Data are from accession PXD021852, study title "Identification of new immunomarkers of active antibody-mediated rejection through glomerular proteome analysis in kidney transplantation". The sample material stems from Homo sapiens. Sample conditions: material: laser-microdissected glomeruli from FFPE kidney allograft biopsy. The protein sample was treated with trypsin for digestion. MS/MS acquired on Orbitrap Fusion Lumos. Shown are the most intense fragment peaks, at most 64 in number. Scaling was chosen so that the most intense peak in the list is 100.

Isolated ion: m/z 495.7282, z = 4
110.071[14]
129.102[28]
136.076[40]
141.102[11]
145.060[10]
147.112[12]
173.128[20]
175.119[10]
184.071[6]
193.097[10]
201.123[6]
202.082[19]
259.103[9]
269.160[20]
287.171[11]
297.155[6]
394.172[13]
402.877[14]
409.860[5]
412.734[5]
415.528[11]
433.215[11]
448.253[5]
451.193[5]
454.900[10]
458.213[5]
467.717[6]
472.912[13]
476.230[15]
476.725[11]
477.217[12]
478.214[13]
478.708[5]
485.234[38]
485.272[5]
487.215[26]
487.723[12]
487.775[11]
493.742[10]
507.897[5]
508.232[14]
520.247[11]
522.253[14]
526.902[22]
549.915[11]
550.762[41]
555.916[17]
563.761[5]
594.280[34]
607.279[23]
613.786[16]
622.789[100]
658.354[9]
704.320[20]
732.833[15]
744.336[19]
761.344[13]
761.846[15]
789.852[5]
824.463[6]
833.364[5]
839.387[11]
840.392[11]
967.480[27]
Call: GGSISGGGYGSGGGK[Carbamidomethyl]HSSGGGSR
Est. probability: 70%
Other candidates: none of these, 30%
Annotated peaks: 175.119 y1 +R; 433.215 y5; 520.247 y6 +S; 607.279 y7 +S; 744.336 y8 +H; 493.742 y10 2+ +GK[Carbamidomethyl]; 522.253 y11 2+ +G; 550.762 y12 2+ +G; 594.280 y13 2+ +S; 622.789 y14 2+ +G; 415.528 y14 3+; 704.320 y15 2+ +Y; 732.833 y16 2+ +G; 761.344 y17 2+ +G; 507.897 y17 3+; 789.852 y18 2+ +G; 526.902 y18 3+; 833.364 y19 2+ +S; 555.916 y19 3+; 202.082 b3 +GGS; 613.786 y14-H2O 2+; 184.071 b3-H2O; 297.155 b4-H2O; 145.060 int(GS); 173.128 int(SI-CO); 201.123 int(SI); 259.103 int(SGGG); 110.071 imm. H; 136.076 imm. Y; 761.846 y17 2+ 13C